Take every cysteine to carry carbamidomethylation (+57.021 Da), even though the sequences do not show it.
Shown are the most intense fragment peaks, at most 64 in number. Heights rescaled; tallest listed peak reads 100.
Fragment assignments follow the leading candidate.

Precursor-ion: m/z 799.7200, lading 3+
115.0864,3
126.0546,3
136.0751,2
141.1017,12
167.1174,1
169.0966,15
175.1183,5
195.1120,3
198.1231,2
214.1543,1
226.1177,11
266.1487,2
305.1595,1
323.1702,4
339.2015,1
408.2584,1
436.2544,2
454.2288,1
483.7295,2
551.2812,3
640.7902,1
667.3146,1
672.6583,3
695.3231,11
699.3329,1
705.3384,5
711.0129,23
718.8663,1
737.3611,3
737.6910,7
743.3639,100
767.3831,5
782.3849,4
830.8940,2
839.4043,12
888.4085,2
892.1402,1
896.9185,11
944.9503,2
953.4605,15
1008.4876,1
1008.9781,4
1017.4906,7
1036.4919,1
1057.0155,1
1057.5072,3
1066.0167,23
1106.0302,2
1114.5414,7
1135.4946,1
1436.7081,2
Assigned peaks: 175.1183 [y1 +R] | 695.3231 [y5] | 483.7295 [y7^2 +RD] | 640.7902 [y10^2 +QGE] | 782.3849 [y13^2 +GII] | 839.4043 [y14^2 +N] | 896.9185 [y15^2 +D] | 953.4605 [y16^2 +I] | 1017.4906 [y17^2 +Q] | 1066.0167 [y18^2 +P] | 711.0129 [y18^3] | 1114.5414 [y19^2 +P] | 743.3639 [y19^3] | 169.0966 [b2 +PA] | 266.1487 [b3 +P] | 1135.4946 [y9-NH3] | 830.8940 [y14-NH3^2] | 888.4085 [y15-NH3^2] | 944.9503 [y16-NH3^2] | 1008.4876 [y17-H2O^2] | 1008.9781 [y17-NH3^2] | 1057.0155 [y18-H2O^2] | 1057.5072 [y18-NH3^2] | 1106.0302 [y19-NH3^2] | 141.1017 [a2] | 167.1174 [int PP-CO] | 195.1120 [int PP] | 198.1231 [int PQ-CO] | 226.1177 [int PQ] | 323.1702 [int PPQ] | 339.2015 [int PQI] | 436.2544 [int PPQI] | 454.2288 [int PQID] | 551.2812 [int PPQID] | 136.0751 [Y immonium]
Proposed peptide: PAPPQIDNGIIQGERDHYGYR isolated at M+1 90%
Share of listed intensity explained: 88%
Backbone bonds with an ion: 11 of 20
From protein: Complement decay-accelerating factor (CD55, P08174)
Location: 226-246
Precursor neutral mass: 2396.138 Da (M+1 peak)

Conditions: The sample material stems from Homo sapiens. Sample details: material: urine; clinical group: healthy; extract: protein fraction (ultrafiltration retentate, digested); fraction: fraction 7-9; method: LC-MS/MS, Q Exactive. Fragmentation was carried out by HCD.